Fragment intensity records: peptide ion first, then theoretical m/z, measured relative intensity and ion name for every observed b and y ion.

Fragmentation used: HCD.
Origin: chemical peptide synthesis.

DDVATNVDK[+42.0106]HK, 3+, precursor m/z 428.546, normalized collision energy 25
147.113 13 y1
231.061 29 b2
284.172 4 y2
330.130 7 b3
334.690 1 y5++
391.711 11 y6++
401.167 1 b4
442.235 48 y7++
454.277 5 y3
477.754 100 y8++
527.288 45 y9++
569.304 20 y4
584.801 8 y10++
668.373 12 y5
782.416 18 y6
883.463 11 y7

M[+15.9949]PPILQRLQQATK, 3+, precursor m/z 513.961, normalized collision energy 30
147.113 8 y1
245.095 5 b2
248.160 5 y2
319.198 2 y3
447.256 2 y4
486.783 4 y8++
543.325 17 y9++
599.867 15 y10++
648.393 100 y11++
688.399 4 y6
696.920 29 y12++
972.559 1 y8
1085.643 2 y9

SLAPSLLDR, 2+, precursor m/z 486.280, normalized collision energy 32
175.119 23 y1
201.123 68 b2
272.160 10 b3
290.146 3 y2
350.703 57 y6++
386.222 4 y7++
403.230 10 y3
516.314 14 y4
603.346 42 y5
700.399 100 y6
771.436 42 y7

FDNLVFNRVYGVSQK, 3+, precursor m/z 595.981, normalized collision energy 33
147.113 30 y1
263.103 51 b2
275.171 9 y2
362.203 42 y3
377.146 50 b3
461.272 5 y4
468.767 4 y8++
490.230 10 b4
503.759 2 b8++
518.293 23 y5
525.788 12 y9++
589.298 3 b5
599.322 93 y10++
648.857 100 y11++
663.336 2 b11++
681.357 20 y6
705.399 33 y12++
712.870 5 b12++
756.386 45 b13++
762.420 61 y13++
780.425 8 y7
819.934 49 y14++
936.526 7 y8
1006.510 5 b8
1050.569 5 y9
1105.579 2 b9
1197.637 16 y10
1296.706 6 y11

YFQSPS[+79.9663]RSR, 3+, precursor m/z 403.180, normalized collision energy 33
175.119 100 y1
209.630 10 y3++
262.151 31 y2
311.139 12 b2
418.252 8 y3

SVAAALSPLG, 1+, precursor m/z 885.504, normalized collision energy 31
187.108 5 b2
189.123 13 y2
258.145 31 b3
286.176 100 y3
329.182 47 b4
373.208 54 y4
400.219 59 b5
513.303 20 b6
600.335 22 b7
697.388 8 b8